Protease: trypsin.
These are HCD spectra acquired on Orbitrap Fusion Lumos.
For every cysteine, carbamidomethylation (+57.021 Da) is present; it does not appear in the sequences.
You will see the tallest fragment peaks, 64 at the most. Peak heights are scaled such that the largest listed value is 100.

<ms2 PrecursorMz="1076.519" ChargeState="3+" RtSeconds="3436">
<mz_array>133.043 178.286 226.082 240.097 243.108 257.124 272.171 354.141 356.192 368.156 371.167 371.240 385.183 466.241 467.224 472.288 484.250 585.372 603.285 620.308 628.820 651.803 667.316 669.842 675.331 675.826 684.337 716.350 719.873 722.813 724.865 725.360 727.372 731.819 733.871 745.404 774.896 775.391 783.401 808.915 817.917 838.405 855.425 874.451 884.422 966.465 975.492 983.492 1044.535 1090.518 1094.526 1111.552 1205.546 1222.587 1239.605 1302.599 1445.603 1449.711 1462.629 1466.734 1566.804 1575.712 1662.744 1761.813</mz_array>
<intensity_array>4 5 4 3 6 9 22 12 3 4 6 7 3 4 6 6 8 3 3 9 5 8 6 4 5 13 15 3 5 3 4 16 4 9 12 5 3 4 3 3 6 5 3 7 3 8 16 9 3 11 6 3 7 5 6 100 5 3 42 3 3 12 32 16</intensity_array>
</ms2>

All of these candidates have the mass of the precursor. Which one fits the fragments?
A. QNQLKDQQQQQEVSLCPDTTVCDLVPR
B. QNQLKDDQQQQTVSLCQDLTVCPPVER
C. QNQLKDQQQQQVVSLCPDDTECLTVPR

Candidate C, QNQLKDQQQQQVVSLCPDDTECLTVPR.

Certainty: almost certain
Peak labels:
272.17 → y2
371.24 → y3
472.29 → y4
585.37 → y5
745.40 → y6
874.45 → y7
975.49 → y8
1090.52 → y9
1205.55 → y10
1302.60 → y11
651.80 → y11++
1462.63 → y12
731.82 → y12++
1575.71 → y13
1662.74 → y14
1761.81 → y15
243.11 → b2
371.17 → b3
484.25 → b4
727.37 → b6
855.43 → b7
983.49 → b8
1111.55 → b9
1239.61 → b10
620.31 → b10++
684.34 → b11++
1466.73 → b12
733.87 → b12++
783.40 → b13++
1445.60 → y12-NH3
722.81 → y12-H2O++
226.08 → b2-NH3
354.14 → b3-NH3
466.24 → b4-H2O
467.22 → b4-NH3
838.41 → b7-NH3
966.47 → b8-NH3
1094.53 → b9-NH3
1222.59 → b10-NH3
675.33 → b11-H2O++
675.83 → b11-NH3++
1449.71 → b12-NH3
724.87 → b12-H2O++
725.36 → b12-NH3++
774.90 → b13-NH3++
817.92 → b14-H2O++
257.12 → int QQ
356.19 → int NQL
385.18 → int QQQ
133.04 → Imm-C(cam)
775.39 → b13-NH3++ isotope